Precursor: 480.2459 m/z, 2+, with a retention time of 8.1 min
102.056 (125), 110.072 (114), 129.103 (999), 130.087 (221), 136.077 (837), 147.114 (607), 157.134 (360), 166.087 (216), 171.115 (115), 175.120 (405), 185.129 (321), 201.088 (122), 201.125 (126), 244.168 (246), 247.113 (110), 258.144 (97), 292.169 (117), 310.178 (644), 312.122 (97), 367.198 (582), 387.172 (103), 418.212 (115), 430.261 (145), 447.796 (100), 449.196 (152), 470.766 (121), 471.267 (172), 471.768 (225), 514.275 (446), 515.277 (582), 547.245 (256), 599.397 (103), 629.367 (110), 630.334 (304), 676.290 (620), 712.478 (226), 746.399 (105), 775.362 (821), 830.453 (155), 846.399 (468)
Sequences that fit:
1. LAVEENER (confident)
PTMs: none | Formula: C39H66N12O16 | Backbone bonds with an ion: 6 of 7 | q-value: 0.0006 | Protein: Stage 0 sporulation protein A homolog (DEACI_2090, A0A8S0VX02) | Protein's organism: Acididesulfobacillus acetoxydans | Order taken from the database: N6-E7
Fragment ions: y6 775.362, y5 676.290, y7 846.399, y1 175.120, a2 157.134, b2 185.129, y4 547.245, Imm-E 102.056, y3 418.212

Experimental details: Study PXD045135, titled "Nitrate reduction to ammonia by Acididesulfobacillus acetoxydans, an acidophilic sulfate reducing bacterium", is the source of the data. Organism of origin: Acididesulfobacillus acetoxydans. Sample conditions: strain: DSM 29876; material: cells; medium: anoxic basal medium with glycerol and yeast extract; time: mid-exponential phase; treatment: nitrate as electron acceptor (20 mM nitrate). Digestion was done with trypsin. Instrument and fragmentation method: Orbitrap Exploris 480, HCD.